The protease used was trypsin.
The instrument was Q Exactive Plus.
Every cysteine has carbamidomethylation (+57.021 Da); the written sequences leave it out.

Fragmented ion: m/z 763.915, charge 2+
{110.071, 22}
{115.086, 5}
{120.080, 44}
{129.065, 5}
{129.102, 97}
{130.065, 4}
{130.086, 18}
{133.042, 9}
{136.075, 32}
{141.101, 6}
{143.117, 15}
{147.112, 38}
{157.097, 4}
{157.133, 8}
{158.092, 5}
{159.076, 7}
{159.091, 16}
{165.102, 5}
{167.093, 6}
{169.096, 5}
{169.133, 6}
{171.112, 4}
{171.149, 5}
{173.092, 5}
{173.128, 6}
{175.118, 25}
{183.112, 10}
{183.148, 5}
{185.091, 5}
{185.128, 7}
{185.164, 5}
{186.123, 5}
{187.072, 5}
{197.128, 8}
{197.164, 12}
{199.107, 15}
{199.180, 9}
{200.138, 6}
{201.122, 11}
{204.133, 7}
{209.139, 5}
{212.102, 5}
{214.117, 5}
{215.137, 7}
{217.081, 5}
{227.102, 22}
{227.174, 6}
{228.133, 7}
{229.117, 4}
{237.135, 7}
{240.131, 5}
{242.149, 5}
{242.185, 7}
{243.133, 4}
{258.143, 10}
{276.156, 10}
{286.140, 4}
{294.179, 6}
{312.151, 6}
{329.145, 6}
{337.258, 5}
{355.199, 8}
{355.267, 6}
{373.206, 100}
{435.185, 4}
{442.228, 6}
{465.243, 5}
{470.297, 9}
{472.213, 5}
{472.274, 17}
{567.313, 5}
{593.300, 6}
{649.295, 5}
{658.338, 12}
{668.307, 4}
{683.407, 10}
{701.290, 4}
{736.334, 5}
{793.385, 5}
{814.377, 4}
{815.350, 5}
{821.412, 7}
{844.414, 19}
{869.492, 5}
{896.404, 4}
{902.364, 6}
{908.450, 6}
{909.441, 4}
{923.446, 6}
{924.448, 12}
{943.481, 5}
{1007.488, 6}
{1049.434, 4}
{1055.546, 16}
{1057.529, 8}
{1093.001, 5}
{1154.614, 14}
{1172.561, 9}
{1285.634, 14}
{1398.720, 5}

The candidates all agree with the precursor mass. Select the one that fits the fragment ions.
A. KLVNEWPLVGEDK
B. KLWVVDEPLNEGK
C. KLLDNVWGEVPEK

KLLDNVWGEVPEK, option C.

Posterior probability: 99%
Fragment ions:
129.102: y1-H2O
130.086: y1-NH3
147.112: y1
159.091: W immonium
242.185: b2
258.143: y2-H2O
276.156: y2
286.140: internal GEV
329.145: internal DNV
337.258: b3-H2O
355.199: y3-H2O
355.267: b3
373.206: y3
442.228: internal LDNV
470.297: b4
472.213: internal VWGE
472.274: y4
567.313: b5-NH3
658.338: y6
683.407: b6
844.414: y7
869.492: b7
943.481: y8
1055.546: b9
1057.529: y9
1154.614: b10
1172.561: y10
1285.634: y11
1398.720: y12